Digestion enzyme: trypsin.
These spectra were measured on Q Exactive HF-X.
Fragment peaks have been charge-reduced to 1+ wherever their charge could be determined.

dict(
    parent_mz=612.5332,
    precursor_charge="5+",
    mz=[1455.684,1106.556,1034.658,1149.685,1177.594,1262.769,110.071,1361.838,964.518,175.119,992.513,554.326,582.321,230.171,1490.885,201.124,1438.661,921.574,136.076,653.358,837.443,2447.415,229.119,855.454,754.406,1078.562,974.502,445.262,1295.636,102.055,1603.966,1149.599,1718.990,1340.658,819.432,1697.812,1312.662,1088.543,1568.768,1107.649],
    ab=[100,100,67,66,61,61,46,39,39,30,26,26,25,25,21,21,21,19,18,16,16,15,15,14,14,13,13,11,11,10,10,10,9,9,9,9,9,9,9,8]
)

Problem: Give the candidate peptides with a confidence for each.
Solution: (tmt)-NTHATTHNAYDLEVIDIFK(tmt)IER
ID confidence: near certain
Other contenders: none in contention

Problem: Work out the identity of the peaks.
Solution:
102.055 → immonium E
110.071 → immonium H
136.076 → immonium Y
175.119 → y1+
201.124 → int(DL-CO)
229.119 → int(DL)
230.171 → cleaved tag
445.262 → b2+
554.326 → a3+
582.321 → b3+
653.358 → b4+
754.406 → b5+
837.443 → b6-H2O+
855.454 → b6+
921.574 → y5+
964.518 → a7+
974.502 → b7-H2O+
992.513 → b7+
1034.658 → y6+
1078.562 → a8+
1088.543 → b8-H2O+
1106.556 → b8+
1149.599 → a9+
1149.685 → y7+
1177.594 → b9+
1262.769 → y8+
1312.662 → a10+
1340.658 → b10+
1361.838 → y9+
1438.661 → b11-NH3+
1455.684 → b11+
1490.885 → y10+
1568.768 → b12+
1603.966 → y11+
1697.812 → b13+
1718.990 → y12+

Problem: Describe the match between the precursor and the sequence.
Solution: With a calculated m/z of 612.5331, the error comes to +0.2 ppm.

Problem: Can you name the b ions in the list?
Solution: b2, b3, b4, b5, b6, b7, b8, b9, b10, b11, b12 and b13.